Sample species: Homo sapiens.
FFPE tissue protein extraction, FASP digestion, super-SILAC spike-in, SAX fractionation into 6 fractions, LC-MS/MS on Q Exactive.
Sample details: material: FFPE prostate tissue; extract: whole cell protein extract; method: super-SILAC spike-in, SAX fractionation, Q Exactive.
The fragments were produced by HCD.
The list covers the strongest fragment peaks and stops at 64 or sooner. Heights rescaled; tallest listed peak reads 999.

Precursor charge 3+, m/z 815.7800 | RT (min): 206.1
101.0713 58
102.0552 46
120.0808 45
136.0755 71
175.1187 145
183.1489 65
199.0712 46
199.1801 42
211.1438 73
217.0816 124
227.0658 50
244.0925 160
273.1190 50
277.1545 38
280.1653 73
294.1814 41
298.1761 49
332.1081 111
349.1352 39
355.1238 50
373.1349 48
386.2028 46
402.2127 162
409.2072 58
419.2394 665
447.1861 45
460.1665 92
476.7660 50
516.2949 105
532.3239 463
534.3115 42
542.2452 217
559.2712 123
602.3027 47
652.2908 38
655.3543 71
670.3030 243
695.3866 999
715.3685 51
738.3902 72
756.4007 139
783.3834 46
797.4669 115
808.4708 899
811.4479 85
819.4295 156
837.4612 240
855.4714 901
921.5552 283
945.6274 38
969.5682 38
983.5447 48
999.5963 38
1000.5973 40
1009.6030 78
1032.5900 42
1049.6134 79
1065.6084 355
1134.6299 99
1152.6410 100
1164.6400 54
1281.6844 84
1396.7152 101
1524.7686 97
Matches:
1) [Gln->pyro-Glu]-QPIPVHTVPLSEDQLLYLPFR - 99%
Chemical formula: C116H177N27O31
Protein: Prostatic acid phosphatase (ACP3, P15309)
Interpreted peaks:
101.0713	immonium Q
102.0552	immonium E
120.0808	immonium F
136.0755	immonium Y
175.1187	y1
183.1489	PI-CO internal
199.0712	SE-H2O internal
211.1438	PI internal
217.0816	SE internal
244.0925	DQ internal
277.1545	LY internal
280.1653	TVP-H2O internal
294.1814	a3
298.1761	TVP internal
332.1081	SED internal
355.1238	EDQ-H2O internal
373.1349	EDQ internal
402.2127	y3-NH3
419.2394	y3
460.1665	SEDQ internal
476.7660	b9++
532.3239	y4
542.2452	PLSED internal
655.3543	b6
670.3030	PLSEDQ internal
695.3866	y5
738.3902	b7-H2O
756.4007	b7
808.4708	y6
819.4295	b15++
837.4612	b8-H2O
855.4714	b8
921.5552	y7
1032.5900	y8-NH3
1049.6134	y8
1065.6084	b10
1134.6299	b11-H2O
1152.6410	b11
1164.6400	y9
1281.6844	b12
1396.7152	b13
1524.7686	b14